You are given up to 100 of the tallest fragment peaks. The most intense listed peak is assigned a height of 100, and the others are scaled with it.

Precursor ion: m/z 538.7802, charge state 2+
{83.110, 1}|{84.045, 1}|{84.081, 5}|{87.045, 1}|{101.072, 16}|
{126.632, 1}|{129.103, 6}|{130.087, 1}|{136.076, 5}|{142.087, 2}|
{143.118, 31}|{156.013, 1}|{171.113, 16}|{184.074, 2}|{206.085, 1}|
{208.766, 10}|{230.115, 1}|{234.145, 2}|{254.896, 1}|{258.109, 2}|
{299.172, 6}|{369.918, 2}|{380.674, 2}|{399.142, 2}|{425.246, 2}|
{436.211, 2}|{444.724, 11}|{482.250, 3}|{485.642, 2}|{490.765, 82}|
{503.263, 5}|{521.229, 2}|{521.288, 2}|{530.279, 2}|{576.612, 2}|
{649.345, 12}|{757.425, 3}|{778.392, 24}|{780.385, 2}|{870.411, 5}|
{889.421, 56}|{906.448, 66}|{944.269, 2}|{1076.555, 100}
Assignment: AVQEQMRSK
Chance of being right: 0.99
Modifications: none; Formula: C43H77N15O15S; Matched intensity: 72%; Cleavages seen: 6 of 8; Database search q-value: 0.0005; Observed mass: 1075.546 Da
Marked peaks: 84.045 = immonium E-H2O, 84.081 = immonium K-NH3, 101.072 = immonium Q, 129.103 = y1-H2O+, 130.087 = y1-NH3+, 143.118 = a2+, 171.113 = b2+, 230.115 = QE-CO internal, 234.145 = y2+, 258.109 = QE internal, 299.172 = b3+, 444.724 = y7-H2O++, 503.263 = y8++, 521.288 = y4+, 649.345 = y5+, 778.392 = y6+, 889.421 = y7-NH3+, 906.448 = y7+, 1076.555 = prec+

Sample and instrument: Sample source (organism): Homo sapiens. Conditions of this sample: material: ovarian tumor tissue; clinical group: high-grade serous ovarian carcinoma; extract: MHC class I immunoprecipitated peptides (W6/32). The peptides under study were measured in the absence of a protease digestion step. The measurements were made on Q Exactive HF.